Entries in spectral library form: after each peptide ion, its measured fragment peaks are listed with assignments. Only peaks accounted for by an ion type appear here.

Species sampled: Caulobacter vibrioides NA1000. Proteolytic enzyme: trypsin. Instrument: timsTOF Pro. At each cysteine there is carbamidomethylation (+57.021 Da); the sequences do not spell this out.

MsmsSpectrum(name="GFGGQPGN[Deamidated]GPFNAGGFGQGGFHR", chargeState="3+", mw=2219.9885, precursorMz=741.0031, peakList={205.098: (80, "b2"), 312.180: (33, "y2"), 319.140: (62, "b4"), 342.662: (68, "y6-NH3²⁺"), 379.693: (33, "y7²⁺"), 419.206: (143, "a5"), 430.168: (51, "b5-NH3"), 447.207: (69, "b5"), 573.288: (158, "y5"), 602.782: (63, "y12²⁺"), 701.345: (153, "y6"), 735.335: (37, "prec-NH3³⁺"), 753.357: (47, "y15²⁺"), 758.373: (190, "y7"), 905.434: (103, "y8"), 962.447: (37, "y9"), 1019.478: (95, "y10"), 1505.718: (57, "y15"), 1620.735: (177, "y16"), 1677.752: (96, "y17"), 1757.795: (82, "y18-NH3"), 1774.814: (1000, "y18"), 2016.906: (196, "y21")})
Certainty: probable

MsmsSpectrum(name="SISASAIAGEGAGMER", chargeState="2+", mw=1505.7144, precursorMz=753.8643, peakList={270.142: (72, "b3-H2O"), 288.151: (63, "b3"), 315.132: (112, "AGEG internal"), 341.180: (87, "b4-H2O"), 359.195: (65, "b4"), 428.212: (155, "b5-H2O"), 489.270: (85, "a6"), 499.251: (261, "b6-H2O"), 517.262: (459, "b6"), 563.253: (62, "y5"), 612.336: (187, "b7-H2O"), 620.281: (474, "y6"), 630.348: (115, "b7"), 683.368: (134, "b8-H2O"), 749.326: (303, "y7"), 806.348: (708, "y8"), 877.384: (1000, "y9"), 990.468: (797, "y10"), 1061.513: (213, "y11"), 1148.530: (319, "y12")})
Certainty: secure

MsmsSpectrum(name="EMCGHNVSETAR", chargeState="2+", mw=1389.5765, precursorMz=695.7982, peakList={351.176: (17, "HNV internal"), 403.111: (16, "b3-H2O"), 457.227: (14, "y8²⁺"), 458.230: (16, "y4-H2O"), 476.248: (24, "y4"), 485.736: (13, "y9²⁺"), 563.277: (83, "y5"), 564.714: (19, "b10-NH3²⁺"), 587.204: (48, "a5"), 597.189: (18, "b5-H2O"), 600.231: (16, "b11-NH3²⁺"), 615.209: (40, "b5"), 631.280: (22, "y11²⁺"), 662.345: (97, "y6"), 686.788: (242, "prec-H2O²⁺"), 711.234: (13, "b6-H2O"), 729.250: (15, "b6"), 776.390: (233, "y7"), 913.449: (80, "y8"), 970.462: (55, "y9"), 1130.501: (199, "y10"), 1390.586: (1000, "prec")})
Certainty: secure

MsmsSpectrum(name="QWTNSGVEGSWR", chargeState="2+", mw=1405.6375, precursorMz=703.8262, peakList={287.148: (99, "a2"), 361.201: (177, "y2"), 416.195: (91, "b3"), 505.254: (534, "y4"), 513.209: (171, "b4-NH3"), 537.746: (163, "y10-H2O²⁺"), 546.766: (57, "y10²⁺"), 599.262: (72, "b5-H2O"), 600.239: (263, "b5-NH3"), 634.294: (680, "y5"), 639.797: (74, "y11²⁺"), 640.299: (113, "y11²⁺ 13C"), 733.354: (105, "y6"), 756.331: (80, "b7-NH3"), 790.384: (458, "y7"), 859.406: (234, "y8-H2O"), 877.412: (395, "y8"), 991.467: (367, "y9"), 1092.504: (1000, "y10"), 1406.645: (678, "prec")})
Certainty: secure

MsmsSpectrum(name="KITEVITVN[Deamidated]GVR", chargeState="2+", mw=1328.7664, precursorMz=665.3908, peakList={231.099: (12, "TE internal"), 242.186: (26, "b2"), 331.207: (58, "y3"), 343.231: (45, "b3"), 429.207: (19, "y4-NH3"), 443.250: (26, "ITEV internal"), 446.238: (96, "y4"), 454.266: (11, "b4-H2O"), 472.274: (19, "b4"), 543.351: (39, "a5"), 545.300: (61, "y5"), 553.340: (16, "b5-H2O"), 571.345: (77, "b5"), 646.350: (83, "y6"), 656.436: (23, "a6"), 684.429: (35, "b6"), 759.434: (188, "y7"), 858.507: (102, "y8"), 884.555: (15, "b8"), 987.548: (50, "y9"), 999.575: (22, "b9"), 1088.598: (222, "y10"), 1201.686: (26, "y11"), 1329.776: (1000, "prec")})
Certainty: secure